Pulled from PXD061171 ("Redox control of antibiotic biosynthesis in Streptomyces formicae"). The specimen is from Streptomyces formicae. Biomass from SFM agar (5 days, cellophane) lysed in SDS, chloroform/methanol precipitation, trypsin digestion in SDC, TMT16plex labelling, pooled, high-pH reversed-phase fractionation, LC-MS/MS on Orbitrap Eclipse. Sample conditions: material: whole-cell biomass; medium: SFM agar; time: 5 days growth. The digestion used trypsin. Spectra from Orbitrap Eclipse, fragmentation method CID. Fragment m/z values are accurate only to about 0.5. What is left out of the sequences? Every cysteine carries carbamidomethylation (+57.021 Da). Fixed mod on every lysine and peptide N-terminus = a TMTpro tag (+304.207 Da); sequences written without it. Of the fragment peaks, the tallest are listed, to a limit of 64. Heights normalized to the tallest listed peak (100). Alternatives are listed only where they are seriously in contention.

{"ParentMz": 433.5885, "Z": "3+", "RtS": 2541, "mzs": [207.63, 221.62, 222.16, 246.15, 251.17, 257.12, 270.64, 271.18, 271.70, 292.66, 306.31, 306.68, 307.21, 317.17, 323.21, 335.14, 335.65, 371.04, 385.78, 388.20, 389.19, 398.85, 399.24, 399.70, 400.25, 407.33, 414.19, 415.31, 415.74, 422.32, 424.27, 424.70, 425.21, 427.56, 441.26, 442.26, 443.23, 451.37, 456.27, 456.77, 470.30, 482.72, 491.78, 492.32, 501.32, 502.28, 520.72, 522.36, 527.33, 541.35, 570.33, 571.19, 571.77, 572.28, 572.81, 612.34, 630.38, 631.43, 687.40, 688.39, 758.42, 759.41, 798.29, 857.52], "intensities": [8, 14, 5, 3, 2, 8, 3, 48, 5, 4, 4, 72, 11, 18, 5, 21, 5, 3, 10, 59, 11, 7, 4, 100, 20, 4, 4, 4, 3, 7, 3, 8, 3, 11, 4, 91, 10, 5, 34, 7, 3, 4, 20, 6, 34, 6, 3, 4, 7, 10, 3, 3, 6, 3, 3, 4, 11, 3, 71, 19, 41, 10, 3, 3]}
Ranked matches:
#1 HVGAEAAALR (0.80)
#2 HVAGEAAALR (0.05)
Precursor neutral mass: 1297.744 Da
Fragment assignments, assuming the first: 501.32 = y5, 251.17 = y5++, 630.38 = y6, 758.42 = y8, 857.52 = y9, 442.26 = b1, 221.62 = b1++, 541.35 = b2, 335.14 = b4++, 399.70 = b5++, 570.33 = a3, 271.18 = b2++ or y2-NH3, 427.56 = p-H2O+++, 443.23 = b1 iso1, 502.28 = y5 iso1, 631.43 = y6 iso1, 759.41 = y8 iso1